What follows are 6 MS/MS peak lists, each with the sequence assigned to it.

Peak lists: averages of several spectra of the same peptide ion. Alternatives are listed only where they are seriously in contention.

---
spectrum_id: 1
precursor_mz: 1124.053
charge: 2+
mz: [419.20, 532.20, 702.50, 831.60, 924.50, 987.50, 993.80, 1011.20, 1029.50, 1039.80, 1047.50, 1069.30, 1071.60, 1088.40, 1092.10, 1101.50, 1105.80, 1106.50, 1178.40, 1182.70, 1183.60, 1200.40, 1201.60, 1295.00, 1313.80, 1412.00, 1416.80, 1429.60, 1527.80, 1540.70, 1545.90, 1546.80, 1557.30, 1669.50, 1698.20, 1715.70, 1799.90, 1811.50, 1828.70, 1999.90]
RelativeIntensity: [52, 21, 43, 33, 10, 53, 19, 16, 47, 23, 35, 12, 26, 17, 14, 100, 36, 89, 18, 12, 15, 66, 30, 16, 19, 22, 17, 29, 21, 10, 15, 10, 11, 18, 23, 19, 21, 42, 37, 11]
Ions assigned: 419.20 (y4), 532.20 (y5), 702.50 (y7), 831.60 (y8), 987.50 (y10), 1101.50 (y11), 1200.40 (y12), 1313.80 (y13), 1799.90 (y17), 1047.50 (b10), 1416.80 (b14), 1545.90 (b15), 1715.70 (b17), 1828.70 (b18), 1999.90 (b20), 1182.70 (y12-H2O), 1183.60 (y12-NH3), 1540.70 (y15-NH3), 1071.60 (y21-H2O++), 1029.50 (b10-H2O), 1527.80 (b15-H2O), 1201.60 (y12 isotope), 1546.80 (b15 isotope)
Peptide call: SSADSLEEDIVNGVEGLIGNTK
Posterior probability: 90%
Alternatives: none

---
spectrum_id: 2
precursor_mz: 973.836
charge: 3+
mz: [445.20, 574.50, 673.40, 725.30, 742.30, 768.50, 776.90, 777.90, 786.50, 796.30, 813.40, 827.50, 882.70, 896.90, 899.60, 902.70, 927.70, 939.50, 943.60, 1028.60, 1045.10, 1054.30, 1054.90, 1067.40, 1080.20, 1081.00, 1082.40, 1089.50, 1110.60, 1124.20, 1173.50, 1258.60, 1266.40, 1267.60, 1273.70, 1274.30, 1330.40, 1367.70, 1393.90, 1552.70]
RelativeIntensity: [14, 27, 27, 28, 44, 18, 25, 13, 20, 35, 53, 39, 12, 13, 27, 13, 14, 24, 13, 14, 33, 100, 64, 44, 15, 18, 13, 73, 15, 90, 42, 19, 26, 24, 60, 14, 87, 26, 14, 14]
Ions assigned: 445.20 (y4), 574.50 (y5), 673.40 (y6), 786.50 (y7), 899.60 (y8), 776.90 (y14++), 827.50 (y15++), 1054.30 (y19++), 1089.50 (y20++), 742.30 (b8), 813.40 (b9), 1367.70 (b14), 896.90 (b18++), 1067.40 (b21++), 1124.20 (b22++), 1173.50 (b23++), 1273.70 (b25++), 1330.40 (b26++), 1045.10 (y19-H2O++), 725.30 (b8-NH3), 939.50 (y17-NH3++ or y17-H2O++), 1110.60 (a12 or y10-NH3)
Peptide call: NVGDEGGIAPDLQTPQEALDLIVEAINK
Posterior probability: 90%
Alternatives: none

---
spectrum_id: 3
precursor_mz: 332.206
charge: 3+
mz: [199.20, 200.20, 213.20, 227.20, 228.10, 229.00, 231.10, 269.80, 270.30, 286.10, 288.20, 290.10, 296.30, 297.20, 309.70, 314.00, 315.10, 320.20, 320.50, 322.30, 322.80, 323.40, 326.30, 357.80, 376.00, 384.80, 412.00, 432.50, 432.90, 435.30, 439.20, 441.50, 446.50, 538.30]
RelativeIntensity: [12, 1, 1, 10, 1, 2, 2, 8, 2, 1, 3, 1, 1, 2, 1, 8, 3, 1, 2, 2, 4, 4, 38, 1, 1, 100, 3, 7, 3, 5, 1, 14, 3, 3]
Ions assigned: 288.20 (y2), 538.30 (y4), 269.80 (y4++), 384.80 (y6++), 441.50 (y7++), 227.20 (b2), 199.20 (a2), 326.30 (precursor-H2O+++)
Peptide call: LLTELHLR
Posterior probability: 99%
Alternatives: none

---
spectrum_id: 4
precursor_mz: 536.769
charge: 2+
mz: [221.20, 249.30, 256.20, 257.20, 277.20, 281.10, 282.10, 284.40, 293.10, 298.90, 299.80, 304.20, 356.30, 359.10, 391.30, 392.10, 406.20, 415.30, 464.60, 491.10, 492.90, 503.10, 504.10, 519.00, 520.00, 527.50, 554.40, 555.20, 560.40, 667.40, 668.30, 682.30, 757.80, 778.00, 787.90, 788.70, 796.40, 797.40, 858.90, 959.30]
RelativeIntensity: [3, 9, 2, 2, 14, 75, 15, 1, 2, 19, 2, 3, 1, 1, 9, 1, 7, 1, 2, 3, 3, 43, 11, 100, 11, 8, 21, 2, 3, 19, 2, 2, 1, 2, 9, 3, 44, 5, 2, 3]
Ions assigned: 304.20 (y2), 391.30 (y3), 554.40 (y4), 667.40 (y5), 796.40 (y6), 277.20 (b2), 406.20 (b3), 682.30 (b5), 249.30 (a2), 392.10 (y3 isotope), 668.30 (y5 isotope), 797.40 (y6 isotope)
Peptide call: IYEIYSER
Posterior probability: 99%
Alternatives: none

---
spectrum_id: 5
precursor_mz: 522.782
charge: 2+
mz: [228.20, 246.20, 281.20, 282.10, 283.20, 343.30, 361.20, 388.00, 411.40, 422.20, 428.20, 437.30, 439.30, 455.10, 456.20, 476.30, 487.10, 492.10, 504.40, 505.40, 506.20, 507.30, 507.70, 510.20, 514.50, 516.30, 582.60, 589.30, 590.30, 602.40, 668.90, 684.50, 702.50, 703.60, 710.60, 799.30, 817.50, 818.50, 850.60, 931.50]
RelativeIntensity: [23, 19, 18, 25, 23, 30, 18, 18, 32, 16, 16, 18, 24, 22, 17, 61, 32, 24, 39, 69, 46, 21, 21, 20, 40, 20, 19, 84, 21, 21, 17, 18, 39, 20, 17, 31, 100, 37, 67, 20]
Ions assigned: 246.20 (y2), 361.20 (y3), 476.30 (y4), 589.30 (y5), 702.50 (y6), 817.50 (y7), 931.50 (y8), 228.20 (b2), 343.30 (b3), 799.30 (b7), 439.30 (b4-NH3), 684.50 (b6 or y6-H2O), 590.30 (y5 isotope), 703.60 (y6 isotope), 818.50 (y7 isotope)
Peptide call: LNDLLDDVK
Posterior probability: 99%
Alternatives: none

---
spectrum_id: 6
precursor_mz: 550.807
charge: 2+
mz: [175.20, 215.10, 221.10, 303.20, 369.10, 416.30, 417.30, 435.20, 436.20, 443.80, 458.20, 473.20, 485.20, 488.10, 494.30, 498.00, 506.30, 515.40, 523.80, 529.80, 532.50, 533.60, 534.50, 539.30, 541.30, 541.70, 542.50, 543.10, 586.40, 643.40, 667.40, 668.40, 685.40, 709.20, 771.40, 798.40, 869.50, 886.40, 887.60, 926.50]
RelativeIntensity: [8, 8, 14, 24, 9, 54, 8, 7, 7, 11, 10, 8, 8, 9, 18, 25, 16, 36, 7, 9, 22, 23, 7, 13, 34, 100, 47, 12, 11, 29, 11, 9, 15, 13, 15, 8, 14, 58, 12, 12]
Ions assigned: 175.20 (y1), 303.20 (y2), 416.30 (y3), 515.40 (y4), 643.40 (y5), 771.40 (y6), 886.40 (y7), 443.80 (y7++), 494.30 (y8++), 215.10 (b2), 458.20 (b4), 586.40 (b5), 685.40 (b6), 798.40 (b7), 926.50 (b8), 869.50 (y7-NH3), 485.20 (y8-H2O++), 667.40 (b6-H2O), 541.70 (precursor-H2O++), 417.30 (y3 isotope), 887.60 (y7 isotope)
Peptide call: LTDQQVLQR
Posterior probability: 99%
Alternatives: none

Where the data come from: Organism of origin: Schizosaccharomyces pombe. Fragmentation was carried out by CID. Low-resolution MS/MS; allow 0.5 m/z on fragment masses.